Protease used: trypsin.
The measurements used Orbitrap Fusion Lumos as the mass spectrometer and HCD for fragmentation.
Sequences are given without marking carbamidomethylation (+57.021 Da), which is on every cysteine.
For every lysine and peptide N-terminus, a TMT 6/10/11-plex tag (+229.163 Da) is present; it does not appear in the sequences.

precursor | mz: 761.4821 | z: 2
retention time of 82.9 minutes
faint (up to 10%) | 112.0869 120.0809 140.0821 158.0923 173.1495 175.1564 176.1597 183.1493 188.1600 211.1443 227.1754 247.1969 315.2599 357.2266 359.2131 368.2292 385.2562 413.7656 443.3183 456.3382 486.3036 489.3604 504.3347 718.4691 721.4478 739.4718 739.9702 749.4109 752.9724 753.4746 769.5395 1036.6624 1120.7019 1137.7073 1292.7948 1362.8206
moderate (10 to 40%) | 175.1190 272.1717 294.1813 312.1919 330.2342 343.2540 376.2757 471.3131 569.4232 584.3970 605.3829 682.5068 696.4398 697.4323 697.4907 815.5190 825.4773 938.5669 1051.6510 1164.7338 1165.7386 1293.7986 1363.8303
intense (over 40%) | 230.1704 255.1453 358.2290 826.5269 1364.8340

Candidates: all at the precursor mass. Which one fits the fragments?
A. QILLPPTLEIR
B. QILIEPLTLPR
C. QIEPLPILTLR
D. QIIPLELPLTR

B, sequence QILIEPLTLPR. Matched b and y ions by option: 9 for A, 15 for B, 6 for C and 9 for D.

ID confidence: very strong
Fragment matches: 112.0869 = imm. R-NH3 | 158.0923 = y_1-NH3 | 175.1190 = y_1 | 183.1493 = int. PL-CO | 211.1443 = int. PL | 227.1754 = int. IL | 230.1704 = whole tag | 255.1453 = y_2-NH3 | 272.1717 = y_2 | 294.1813 = int. PLT-H2O | 312.1919 = int. PLT | 330.2342 = a_1 | 358.2290 = b_1 | 368.2292 = y_3-NH3 | 385.2562 = y_3 | 443.3183 = a_2 | 471.3131 = b_2 | 486.3036 = y_4 | 584.3970 = b_3 | 696.4398 = y_6 | 697.4323 = y_6+i | 752.9724 = precursor-NH3²⁺ | 753.4746 = precursor-NH3²⁺+i | 825.4773 = y_7 | 826.5269 = b_5 | 938.5669 = y_8 | 1036.6624 = b_7 | 1051.6510 = y_9 | 1137.7073 = b_8 | 1164.7338 = y_10 | 1165.7386 = y_10+i